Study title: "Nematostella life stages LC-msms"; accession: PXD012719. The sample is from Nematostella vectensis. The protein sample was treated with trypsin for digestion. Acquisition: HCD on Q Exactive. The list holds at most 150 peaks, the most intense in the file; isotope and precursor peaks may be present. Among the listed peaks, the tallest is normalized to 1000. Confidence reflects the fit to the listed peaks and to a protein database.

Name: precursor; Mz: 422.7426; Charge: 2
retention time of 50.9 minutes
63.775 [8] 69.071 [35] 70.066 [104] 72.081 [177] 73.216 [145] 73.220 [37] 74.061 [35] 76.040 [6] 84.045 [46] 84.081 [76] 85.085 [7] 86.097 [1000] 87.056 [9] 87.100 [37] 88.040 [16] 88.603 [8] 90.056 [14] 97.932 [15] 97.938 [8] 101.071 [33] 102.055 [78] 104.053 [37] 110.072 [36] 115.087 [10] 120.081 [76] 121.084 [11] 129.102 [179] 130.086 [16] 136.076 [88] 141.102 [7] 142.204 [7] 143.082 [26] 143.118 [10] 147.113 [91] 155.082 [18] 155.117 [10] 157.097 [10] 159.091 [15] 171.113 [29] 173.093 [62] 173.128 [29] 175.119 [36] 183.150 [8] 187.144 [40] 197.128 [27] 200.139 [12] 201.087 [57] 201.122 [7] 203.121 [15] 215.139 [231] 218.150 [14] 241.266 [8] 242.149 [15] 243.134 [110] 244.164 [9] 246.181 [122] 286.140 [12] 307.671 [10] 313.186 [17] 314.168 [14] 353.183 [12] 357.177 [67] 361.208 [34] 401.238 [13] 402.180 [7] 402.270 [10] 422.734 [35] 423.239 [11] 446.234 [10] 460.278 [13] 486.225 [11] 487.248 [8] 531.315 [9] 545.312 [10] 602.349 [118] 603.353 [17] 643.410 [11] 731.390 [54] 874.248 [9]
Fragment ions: 72.081 Imm-V, 84.045 Imm-E-H2O, 84.081 Imm-K-NH3, 85.085 Imm-K-NH3 isotope, 86.097 Imm-L/I, 87.100 Imm-L/I isotope, 88.040 Imm-D, 102.055 Imm-E, 115.087 AA-CO internal, 129.102 y1-H2O, 130.086 y1-NH3, 143.082 AA internal, 143.118 AV-CO internal, 147.113 y1, 171.113 AV internal, 173.093 EA-CO internal, 201.087 EA internal, 215.139 a2, 242.149 AAV internal, 243.134 b2, 246.181 y2, 286.140 AVD internal, 314.168 b3, 357.177 AAVD internal, 361.208 y3, 460.278 y4, 531.315 y5, 602.349 y6, 603.353 y6 isotope, 731.390 y7
Peptide: IEAAVDVK
P(correct): 0.99
Lower-ranked matches: nothing close
Mods: none
Calculated monoisotopic mass: 843.4702 Da
Backbone bonds with an ion: 7 of 7
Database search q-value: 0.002
Protein match: Small ribosomal subunit protein eS1 (v1g242621, A7S3J7)
Protein positions: 120-127
Protein's organism: Nematostella vectensis
Observed mass: 843.471 Da